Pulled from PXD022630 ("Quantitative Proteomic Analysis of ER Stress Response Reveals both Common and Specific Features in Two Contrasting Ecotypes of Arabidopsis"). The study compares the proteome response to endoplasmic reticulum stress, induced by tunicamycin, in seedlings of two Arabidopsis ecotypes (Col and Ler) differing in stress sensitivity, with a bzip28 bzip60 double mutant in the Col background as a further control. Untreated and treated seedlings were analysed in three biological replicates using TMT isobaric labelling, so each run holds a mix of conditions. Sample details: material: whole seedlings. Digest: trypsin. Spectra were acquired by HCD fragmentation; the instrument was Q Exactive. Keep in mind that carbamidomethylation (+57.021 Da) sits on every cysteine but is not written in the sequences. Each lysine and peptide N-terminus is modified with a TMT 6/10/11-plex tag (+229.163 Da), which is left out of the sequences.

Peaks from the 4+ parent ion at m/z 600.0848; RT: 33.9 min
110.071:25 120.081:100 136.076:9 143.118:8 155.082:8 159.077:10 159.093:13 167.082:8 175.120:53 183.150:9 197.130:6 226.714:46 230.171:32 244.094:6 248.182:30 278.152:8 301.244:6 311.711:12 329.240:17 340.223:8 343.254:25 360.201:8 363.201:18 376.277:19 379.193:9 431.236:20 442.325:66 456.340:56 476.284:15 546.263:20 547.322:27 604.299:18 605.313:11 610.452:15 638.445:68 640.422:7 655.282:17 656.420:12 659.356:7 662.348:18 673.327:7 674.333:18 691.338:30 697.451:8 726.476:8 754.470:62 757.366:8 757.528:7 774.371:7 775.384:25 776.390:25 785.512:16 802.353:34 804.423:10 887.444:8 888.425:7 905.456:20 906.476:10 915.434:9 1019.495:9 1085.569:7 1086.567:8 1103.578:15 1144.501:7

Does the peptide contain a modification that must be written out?
No, none to report.

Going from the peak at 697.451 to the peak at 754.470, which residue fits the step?
Between the peaks lies a gap of 57.019, matching glycine (G), for which the residue mass is 57.021.

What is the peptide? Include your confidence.
* LLPSGGISADGPPTTLSGTGVDR	99%

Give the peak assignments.
y1+ 175.12
cleaved tag 230.17
int(ADG) 244.09
b1+ 343.25
b2+ 456.34
y6+ 604.30
y6+ M+1 605.31
b4+ 640.42
y7-H2O+ 673.33
y7+ 691.34
b5+ 697.45
a6+ 726.48
b6+ 754.47
y16-NH3++ 757.37
y8+ 804.42
y9+ 905.46
y22-NH3++ 1019.50
y11-H2O+ 1085.57
y11-H2O+ M+1 1086.57
y11+ 1103.58